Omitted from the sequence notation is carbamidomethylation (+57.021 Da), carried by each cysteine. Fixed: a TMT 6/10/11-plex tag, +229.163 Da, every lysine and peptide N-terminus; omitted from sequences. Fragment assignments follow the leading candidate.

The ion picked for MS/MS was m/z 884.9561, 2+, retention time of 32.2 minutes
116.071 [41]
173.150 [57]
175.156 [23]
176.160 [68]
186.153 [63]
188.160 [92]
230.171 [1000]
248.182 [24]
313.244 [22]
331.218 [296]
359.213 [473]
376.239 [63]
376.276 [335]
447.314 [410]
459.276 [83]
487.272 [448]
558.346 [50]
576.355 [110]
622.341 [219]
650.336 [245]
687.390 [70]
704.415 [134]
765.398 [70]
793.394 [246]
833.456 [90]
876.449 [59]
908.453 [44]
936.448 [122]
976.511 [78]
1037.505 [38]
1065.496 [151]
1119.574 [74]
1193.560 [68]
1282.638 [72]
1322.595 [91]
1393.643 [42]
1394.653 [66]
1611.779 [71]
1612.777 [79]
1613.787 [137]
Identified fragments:
- tag ion, 230.171
- a1, 331.218
- b1, 359.213
- y1, 376.276
- y2, 447.314
- a2, 459.276
- b2, 487.272
- y3-H2O, 558.346
- y3, 576.355
- a3, 622.341
- b3, 650.336
- y4-NH3, 687.390
- y4, 704.415
- a4, 765.398
- b4, 793.394
- y5, 833.456
- parent-NH3²⁺, 876.449
- a5, 908.453
- b5, 936.448
- y6, 976.511
- a6, 1037.505
- b6, 1065.496
- y7, 1119.574
- b7, 1193.560
- y8, 1282.638
- b8, 1322.595
- b9, 1393.643
- b9 iso1, 1394.653
Suggested sequence: EQYE(+14.02)E(+14.02)EQEAK, 0.90
Molecular formula: C71[13C]8H123N15[15N]2O28
Mass error: +2.5 ppm
Neutral mass: 1767.898 Da
Order not shown by the fragments: none

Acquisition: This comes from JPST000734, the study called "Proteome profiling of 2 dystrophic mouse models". The sample is from Mus musculus. Sample conditions: strain: C57BL/6 background; material: tibialis anterior muscle; health: mixed: healthy and Duchenne muscular dystrophy models; time: 16 weeks of age; multiplexed genotypes: wild type, mdx, mdx52 (3 mice each); fraction: IEF fraction 34. Protease for the digest: trypsin. The fragmentation method was HCD, and the measurements were made on Q Exactive.